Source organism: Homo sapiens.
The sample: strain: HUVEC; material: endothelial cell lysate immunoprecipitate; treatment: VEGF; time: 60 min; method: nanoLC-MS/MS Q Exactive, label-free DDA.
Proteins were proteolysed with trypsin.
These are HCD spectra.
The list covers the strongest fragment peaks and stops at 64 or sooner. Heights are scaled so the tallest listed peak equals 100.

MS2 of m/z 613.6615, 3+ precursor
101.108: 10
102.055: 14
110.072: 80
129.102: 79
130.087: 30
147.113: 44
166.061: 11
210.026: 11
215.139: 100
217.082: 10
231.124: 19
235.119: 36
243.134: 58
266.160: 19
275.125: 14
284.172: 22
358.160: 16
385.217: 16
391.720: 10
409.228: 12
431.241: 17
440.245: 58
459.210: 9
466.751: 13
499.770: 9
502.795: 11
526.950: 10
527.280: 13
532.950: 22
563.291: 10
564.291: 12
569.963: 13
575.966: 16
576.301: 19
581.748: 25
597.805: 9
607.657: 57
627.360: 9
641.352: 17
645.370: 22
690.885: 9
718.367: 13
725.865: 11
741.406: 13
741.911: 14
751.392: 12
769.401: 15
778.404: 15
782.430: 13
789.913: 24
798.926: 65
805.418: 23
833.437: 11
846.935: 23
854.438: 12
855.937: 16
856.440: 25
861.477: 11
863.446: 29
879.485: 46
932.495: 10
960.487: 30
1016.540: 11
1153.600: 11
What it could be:
  LEDTVKHHPHFLTHK (confidence 99%)
Chemical formula: C84H127N25O22
Theoretical neutral mass: 1837.9588 Da
Protein match: Unconventional myosin-Ic (MYO1C, O00159)
Species: Homo sapiens
Measured neutral mass: 1837.963 Da
Assignments: y1 (147.113), y2 (284.172), y3 (385.217), y5 (645.370), y6 (782.430), y6++ (391.720), y7 (879.485), y7++ (440.245), y8 (1016.540), y9 (1153.600), y10++ (641.352), y11++ (690.885), y12++ (741.406), y13++ (798.926), y13+++ (532.950), y14++ (863.446), y14+++ (575.966), b2 (243.134), b3 (358.160), b4 (459.210), b8 (960.487), b10++ (597.805), b13++ (778.404), b14++ (846.935), y1-H2O (129.102), y1-NH3 (130.087), y2-H2O (266.160), y5-H2O (627.360), y7-H2O (861.477), y7-H2O++ (431.241), y8-H2O++ (499.770), y13-H2O++ (789.913), y14-H2O++ (854.438), b7-H2O (805.418), b13-H2O++ (769.401), a2 (215.139), a8 (932.495), prec-H2O+++ (607.657), DT internal (217.082), HP internal (235.119), HH internal (275.125), immonium K (101.108), immonium E (102.055), immonium H (110.072), y14+++ M+1 (576.301), y12++ M+1 (741.911)